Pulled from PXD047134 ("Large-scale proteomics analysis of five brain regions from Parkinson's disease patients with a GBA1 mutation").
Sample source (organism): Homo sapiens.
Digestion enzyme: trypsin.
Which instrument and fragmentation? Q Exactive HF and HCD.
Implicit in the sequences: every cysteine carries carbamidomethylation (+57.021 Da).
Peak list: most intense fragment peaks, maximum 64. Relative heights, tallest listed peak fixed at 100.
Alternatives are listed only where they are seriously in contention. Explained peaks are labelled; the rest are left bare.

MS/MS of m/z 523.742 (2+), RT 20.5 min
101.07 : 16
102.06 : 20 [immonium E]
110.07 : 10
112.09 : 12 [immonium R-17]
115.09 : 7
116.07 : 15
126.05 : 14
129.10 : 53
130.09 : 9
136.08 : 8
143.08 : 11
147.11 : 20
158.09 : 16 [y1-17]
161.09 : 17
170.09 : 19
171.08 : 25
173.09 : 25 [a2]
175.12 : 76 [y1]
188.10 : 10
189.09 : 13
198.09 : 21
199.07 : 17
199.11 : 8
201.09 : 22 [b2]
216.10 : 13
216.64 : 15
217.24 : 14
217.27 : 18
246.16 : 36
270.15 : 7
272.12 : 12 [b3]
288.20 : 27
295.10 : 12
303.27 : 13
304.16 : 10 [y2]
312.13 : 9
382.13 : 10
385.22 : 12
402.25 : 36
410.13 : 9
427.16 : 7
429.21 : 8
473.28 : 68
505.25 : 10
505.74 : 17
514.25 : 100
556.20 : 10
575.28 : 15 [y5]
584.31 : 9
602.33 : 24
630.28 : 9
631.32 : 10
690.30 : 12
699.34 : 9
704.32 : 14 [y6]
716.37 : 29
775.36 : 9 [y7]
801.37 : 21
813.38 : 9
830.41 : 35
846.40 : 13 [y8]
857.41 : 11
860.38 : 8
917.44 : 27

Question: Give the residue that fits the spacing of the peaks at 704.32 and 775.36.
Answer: The separation is 71.04, consistent with alanine (A) at residue mass 71.04.

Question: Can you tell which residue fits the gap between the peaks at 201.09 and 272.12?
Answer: The gap is 71.03, which matches alanine (A), residue mass 71.04.

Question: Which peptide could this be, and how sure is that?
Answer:
* AEAAEAAEER, secure, 99%

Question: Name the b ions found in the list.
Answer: b2 and b3.

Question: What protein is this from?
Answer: Hamartin (TSC1, Q92574), residues 983 to 992.